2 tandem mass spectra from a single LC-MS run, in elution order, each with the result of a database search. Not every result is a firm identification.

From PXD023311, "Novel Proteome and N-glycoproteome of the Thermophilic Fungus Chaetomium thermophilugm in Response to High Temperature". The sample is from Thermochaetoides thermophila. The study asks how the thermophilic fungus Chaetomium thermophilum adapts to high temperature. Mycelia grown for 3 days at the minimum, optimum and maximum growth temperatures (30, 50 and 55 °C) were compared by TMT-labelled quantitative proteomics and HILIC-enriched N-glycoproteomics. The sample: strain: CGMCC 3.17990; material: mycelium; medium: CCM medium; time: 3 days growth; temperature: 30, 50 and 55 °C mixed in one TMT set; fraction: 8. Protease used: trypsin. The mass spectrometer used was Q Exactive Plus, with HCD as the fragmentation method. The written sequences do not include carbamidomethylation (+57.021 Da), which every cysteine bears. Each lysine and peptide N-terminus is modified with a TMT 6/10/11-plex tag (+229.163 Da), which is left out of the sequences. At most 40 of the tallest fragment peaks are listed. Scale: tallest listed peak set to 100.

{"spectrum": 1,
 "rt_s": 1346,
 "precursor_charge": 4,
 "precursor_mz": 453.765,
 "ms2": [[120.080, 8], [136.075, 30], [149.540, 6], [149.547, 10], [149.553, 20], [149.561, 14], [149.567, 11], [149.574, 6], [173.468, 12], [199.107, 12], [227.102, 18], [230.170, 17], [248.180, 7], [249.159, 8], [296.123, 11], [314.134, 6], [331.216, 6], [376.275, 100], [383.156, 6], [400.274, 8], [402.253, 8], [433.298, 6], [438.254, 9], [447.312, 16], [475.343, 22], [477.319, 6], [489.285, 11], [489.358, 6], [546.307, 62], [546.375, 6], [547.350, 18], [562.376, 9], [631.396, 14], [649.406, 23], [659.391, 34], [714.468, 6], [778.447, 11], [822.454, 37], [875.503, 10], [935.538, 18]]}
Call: TASGIYLPESSVK isolated at M+2 (99%)
Precursor neutral mass: 1811.031 Da (M+2 peak) | Residues whose order the peaks leave open: none
Assigned peaks: y1 at 376.28 | b4 at 546.31 | b6 at 822.45 | b5 at 659.39 | imm(Y) at 136.08 | y4 at 649.41 | y2 at 475.34 | internal PE at 227.10 | b7 at 935.54 | whole tag at 230.17 | y4-18 at 631.40 | internal PE-28 at 199.11 | b3 at 489.29 | y5 at 778.45 | internal PES-18 at 296.12 | y6 at 875.50 | y6(2+) at 438.25 | y3 at 562.38 | b2 at 402.25 | b1 at 331.22 | internal PES at 314.13

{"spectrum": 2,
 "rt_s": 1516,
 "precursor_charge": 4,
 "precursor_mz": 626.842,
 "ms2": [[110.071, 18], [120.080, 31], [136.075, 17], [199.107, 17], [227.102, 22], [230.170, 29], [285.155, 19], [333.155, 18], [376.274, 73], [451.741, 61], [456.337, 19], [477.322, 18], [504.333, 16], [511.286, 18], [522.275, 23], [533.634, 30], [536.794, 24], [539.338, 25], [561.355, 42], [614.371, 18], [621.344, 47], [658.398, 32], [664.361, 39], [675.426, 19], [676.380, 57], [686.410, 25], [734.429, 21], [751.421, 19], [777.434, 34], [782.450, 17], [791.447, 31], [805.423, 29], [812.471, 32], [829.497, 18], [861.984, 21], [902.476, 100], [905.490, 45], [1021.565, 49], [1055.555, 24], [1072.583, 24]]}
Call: YEVIGNPPN[+0.9840]VAVPTHFYK (55%); alternatively YEVIGNPPNVAVPTHFYK isolated at M+1 (30%)
The extra dalton could be deamidation or an isotope peak.
Precursor neutral mass: 2503.339 Da
Assigned peaks for the leading candidate: y1 at 376.27 | y6 at 1021.57 | b3 at 621.34 | b6 at 905.49 | b5 at 791.45 | imm(F) at 120.08 | whole tag at 230.17 | y3 at 686.41 | y2 at 539.34 | b2 at 522.28 | b4 at 734.43 | internal IGN at 285.16 | y6(2+) at 511.29 | imm(H) at 110.07 | imm(Y) at 136.08